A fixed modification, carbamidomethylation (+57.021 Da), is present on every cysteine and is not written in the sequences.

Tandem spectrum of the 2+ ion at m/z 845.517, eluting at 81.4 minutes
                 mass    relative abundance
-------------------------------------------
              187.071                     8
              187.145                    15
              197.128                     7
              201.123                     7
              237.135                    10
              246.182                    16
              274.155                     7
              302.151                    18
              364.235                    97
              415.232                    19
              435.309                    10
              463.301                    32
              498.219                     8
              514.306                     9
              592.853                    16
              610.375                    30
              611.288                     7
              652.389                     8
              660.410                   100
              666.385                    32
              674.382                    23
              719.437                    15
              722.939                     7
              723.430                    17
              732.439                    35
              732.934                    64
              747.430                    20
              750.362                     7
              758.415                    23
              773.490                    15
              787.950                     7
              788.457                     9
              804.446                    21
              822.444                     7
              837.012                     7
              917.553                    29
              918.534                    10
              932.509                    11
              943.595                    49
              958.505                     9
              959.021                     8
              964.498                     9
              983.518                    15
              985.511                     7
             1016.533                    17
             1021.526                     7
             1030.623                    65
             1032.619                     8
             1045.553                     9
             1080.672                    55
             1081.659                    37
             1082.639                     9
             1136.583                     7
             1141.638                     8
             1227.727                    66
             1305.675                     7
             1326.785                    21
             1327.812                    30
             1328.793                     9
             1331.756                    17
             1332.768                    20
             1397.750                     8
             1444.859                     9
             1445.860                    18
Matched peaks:
y(2): 246.182
y(6): 660.410
y(7): 773.490
y(9): 943.595
y(10): 1080.672
y(11): 1227.727
y(12): 1326.785
y(13)++: 732.439
b(3): 364.235
b(4): 463.301
b(5): 610.375
b(6): 747.430
b(7): 804.446
b(8): 917.553
b(9): 1030.623
b(11)++: 592.853
b(12): 1331.756
b(12)++: 666.385
b(13): 1444.859
b(13)++: 722.939
a(4): 435.309
a(6): 719.437
prec-NH3++: 837.012
int. HV: 237.135
int. PGF: 302.151
int. LPGF: 415.232
int. PGFLV: 514.306
b(12) isotope: 1332.768
Peptide call: ILHVFHGLLPGFLVK
Confidence: 99%
Runners-up: n/a
Molecular formula: C85H132N20O16
Backbone bonds with an ion: 11 of 14
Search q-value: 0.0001
Species: Homo sapiens
Measured neutral mass: 1689.019 Da
Order not shown by the fragments: P10-G11, V14-K15

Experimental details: The sample under study is from Homo sapiens. Sample details: health: colorectal cancer. Digestion protease: trypsin. Spectra from Q Exactive, fragmentation method HCD.